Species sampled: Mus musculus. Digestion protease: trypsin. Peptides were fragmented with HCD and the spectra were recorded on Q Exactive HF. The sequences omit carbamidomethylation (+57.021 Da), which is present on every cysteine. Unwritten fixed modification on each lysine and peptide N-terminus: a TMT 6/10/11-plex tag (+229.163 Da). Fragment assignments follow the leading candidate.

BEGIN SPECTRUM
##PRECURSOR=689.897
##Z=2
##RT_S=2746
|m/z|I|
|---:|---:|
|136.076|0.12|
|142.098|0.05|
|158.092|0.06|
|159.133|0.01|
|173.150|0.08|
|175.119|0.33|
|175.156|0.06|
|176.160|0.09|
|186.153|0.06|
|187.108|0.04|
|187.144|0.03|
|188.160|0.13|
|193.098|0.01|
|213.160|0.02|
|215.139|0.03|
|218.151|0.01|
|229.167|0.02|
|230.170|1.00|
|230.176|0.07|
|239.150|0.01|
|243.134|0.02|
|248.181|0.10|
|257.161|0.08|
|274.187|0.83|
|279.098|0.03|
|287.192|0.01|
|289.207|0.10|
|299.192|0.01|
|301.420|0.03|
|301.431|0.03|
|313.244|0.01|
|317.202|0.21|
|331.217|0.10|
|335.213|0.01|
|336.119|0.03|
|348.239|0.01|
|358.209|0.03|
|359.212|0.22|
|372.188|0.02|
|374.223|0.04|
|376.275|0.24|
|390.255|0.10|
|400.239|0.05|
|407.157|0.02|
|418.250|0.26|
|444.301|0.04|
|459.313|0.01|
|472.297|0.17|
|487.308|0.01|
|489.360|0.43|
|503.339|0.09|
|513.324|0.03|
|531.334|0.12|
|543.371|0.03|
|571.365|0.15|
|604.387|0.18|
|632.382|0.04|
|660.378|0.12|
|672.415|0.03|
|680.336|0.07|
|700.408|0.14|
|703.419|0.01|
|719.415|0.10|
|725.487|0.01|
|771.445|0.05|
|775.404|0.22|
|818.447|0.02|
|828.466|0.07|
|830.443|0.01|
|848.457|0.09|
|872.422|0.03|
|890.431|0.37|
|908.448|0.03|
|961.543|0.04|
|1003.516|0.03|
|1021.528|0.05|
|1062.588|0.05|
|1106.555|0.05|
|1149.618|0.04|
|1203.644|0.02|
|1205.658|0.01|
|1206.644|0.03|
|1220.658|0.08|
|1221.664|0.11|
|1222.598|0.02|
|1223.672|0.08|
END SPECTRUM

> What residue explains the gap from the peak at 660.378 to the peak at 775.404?
Gap 115.026: aspartate (D), residue mass 115.027.

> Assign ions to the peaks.
y1 376.275, y2 489.360, y3 604.387, y4 719.415, y5 848.457, y6 961.543, y7 1062.588, b1 317.202, b2 418.250, b3 531.334, b4 660.378, b5 775.404, b6 890.431, b7 1003.516, y5-H2O 830.443, b2-H2O 400.239, b3-H2O 513.324, b6-H2O 872.422, a1 289.207, a2 390.255, a3 503.339, a4 632.382, cleaved tag 230.170

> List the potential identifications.
- STIEDDLK: 90%
- STLEDDLK: 5%
Leucine and isoleucine cannot be told apart here.
Looks chimeric with: ELVEAGYDVR (2+), giving y1 175.119, y2 274.187, b2 472.297, b3 571.365, y6 680.336, b4 700.408, b5 771.445, b6 828.466, y8 908.448, y9 1021.528, b8 1106.555